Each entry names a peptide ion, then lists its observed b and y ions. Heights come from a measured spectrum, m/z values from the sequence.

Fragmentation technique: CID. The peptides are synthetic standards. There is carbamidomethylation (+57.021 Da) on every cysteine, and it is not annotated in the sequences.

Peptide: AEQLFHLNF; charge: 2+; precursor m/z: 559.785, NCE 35
166.086 [12.2] (y1)
201.087 [22.1] (b2)
265.640 [0.2] (y4(2+))
280.129 [17.7] (y2)
329.146 [41.6] (b3)
363.682 [0.8] (b6(2+))
393.213 [19.3] (y3)
420.224 [3.5] (b7(2+))
442.230 [44.0] (b4)
459.745 [53.5] (y7(2+))
477.246 [100.0] (b8(2+))
524.267 [5.9] (y8(2+))
530.272 [64.6] (y4)
589.298 [32.6] (b5)
677.341 [79.6] (y5)
726.357 [35.8] (b6)
790.425 [56.5] (y6)
839.441 [39.9] (b7)
918.483 [56.8] (y7)
953.484 [80.2] (b8)
1047.526 [0.5] (y8)

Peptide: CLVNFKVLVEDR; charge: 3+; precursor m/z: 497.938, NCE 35
175.119 [2.8] (y1)
210.098 [0.1] (y3(2+))
259.632 [1.7] (y4(2+))
274.122 [10.8] (b2)
290.146 [8.8] (y2)
316.174 [2.7] (y5(2+))
365.708 [3.0] (y6(2+))
373.190 [11.0] (b3)
381.702 [2.5] (b6(2+))
419.188 [14.9] (y3)
429.756 [3.8] (y7(2+))
431.236 [5.3] (b7(2+))
487.233 [2.3] (b4)
487.778 [6.6] (b8(2+))
503.290 [1.3] (y8(2+))
518.257 [29.7] (y4)
537.312 [1.5] (b9(2+))
560.311 [26.9] (y9(2+))
601.834 [2.6] (b10(2+))
609.846 [100.0] (y10(2+))
631.341 [24.7] (y5)
634.302 [6.0] (b5)
659.347 [1.8] (b11(2+))
666.388 [6.8] (y11(2+))
730.409 [13.2] (y6)
762.397 [4.6] (b6)
858.504 [0.9] (y7)
861.465 [4.7] (b7)
974.549 [1.5] (b8)
1005.573 [0.4] (y8)
1073.618 [0.1] (b9)
1119.616 [0.1] (y9)

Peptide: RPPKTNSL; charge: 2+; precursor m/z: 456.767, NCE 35
219.134 [12.5] (y2)
254.161 [48.2] (b2)
281.663 [5.8] (y5(2+))
290.682 [1.0] (b5(2+))
330.190 [14.5] (y6(2+))
333.177 [5.5] (y3)
347.703 [30.8] (b6(2+))
351.214 [30.6] (b3)
378.716 [100.0] (y7(2+))
391.219 [87.4] (b7(2+))
434.225 [61.6] (y4)
479.309 [60.4] (b4)
562.320 [13.9] (y5)
580.357 [33.4] (b5)
659.372 [19.4] (y6)
694.399 [44.6] (b6)
756.425 [54.9] (y7)
781.432 [5.4] (b7)

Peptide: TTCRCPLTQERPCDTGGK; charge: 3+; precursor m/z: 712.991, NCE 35
204.134 [1.0] (y2)
260.121 [0.4] (b4(2+))
261.156 [2.6] (y3)
340.136 [1.7] (b5(2+))
362.203 [26.1] (y4)
363.133 [1.8] (b3)
367.661 [1.5] (y7(2+))
388.663 [0.8] (b6(2+))
445.205 [2.8] (b7(2+))
445.711 [2.8] (y8(2+))
477.230 [2.5] (y5)
495.728 [1.8] (b8(2+))
510.232 [3.3] (y9(2+))
519.234 [4.0] (b4)
574.262 [2.8] (y10(2+))
624.279 [13.6] (b10(2+))
624.786 [13.6] (y11(2+))
637.261 [17.6] (y6)
679.265 [13.5] (b5)
681.328 [45.2] (y12(2+))
702.330 [10.2] (b11(2+))
729.854 [2.1] (y13(2+))
734.314 [4.1] (y7)
776.318 [1.2] (b6)
809.869 [5.4] (y14(2+))
830.871 [2.1] (b13(2+))
888.385 [100.0] (b14(2+))
889.402 [7.6] (b7)
890.415 [3.4] (y8)
967.935 [12.0] (y16(2+))
990.450 [1.6] (b8)
1018.459 [2.3] (y17(2+))
1019.457 [1.2] (y9)
1118.508 [1.9] (b9)
1147.516 [1.3] (y10)
1247.551 [2.7] (b10)
1248.564 [1.7] (y11)
1361.648 [0.3] (y12)
1403.652 [0.2] (b11)

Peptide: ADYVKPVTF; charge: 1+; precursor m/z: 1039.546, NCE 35
350.135 [91.1] (b3)
449.203 [100.0] (b4)
463.255 [28.2] (y4)
577.298 [8.9] (b5)
591.350 [65.3] (y5)
674.351 [12.1] (b6)
690.419 [11.0] (y6)
773.419 [48.1] (b7)
853.482 [97.8] (y7)
874.467 [96.0] (b8)

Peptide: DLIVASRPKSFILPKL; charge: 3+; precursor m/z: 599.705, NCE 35
229.118 [24.0] (b2)
260.197 [2.6] (y2)
342.202 [22.4] (b3)
357.250 [16.3] (y3)
378.224 [0.2] (b7(2+))
409.263 [0.3] (y7(2+))
426.751 [0.1] (b8(2+))
441.271 [8.1] (b4)
470.334 [2.7] (y4)
473.310 [0.4] (y8(2+))
512.308 [4.6] (b5)
521.837 [3.4] (y9(2+))
534.314 [6.2] (b10(2+))
583.418 [2.7] (y5)
607.848 [0.6] (b11(2+))
643.403 [14.6] (y11(2+))
664.390 [3.6] (b12(2+))
678.922 [55.8] (y12(2+))
720.932 [16.6] (b13(2+))
728.456 [100.0] (y13(2+))
730.486 [2.9] (y6)
755.441 [14.4] (b7)
769.459 [4.1] (b14(2+))
784.998 [86.9] (y14(2+))
817.518 [4.3] (y7)
833.506 [12.8] (b15(2+))
841.540 [0.4] (y15(2+))
852.494 [0.2] (b8)
945.613 [0.4] (y8)
980.589 [1.0] (b9)
1042.666 [1.5] (y9)
1067.621 [0.4] (b10)
1214.689 [0.7] (b11)
1327.773 [0.1] (b12)
1440.857 [0.4] (b13)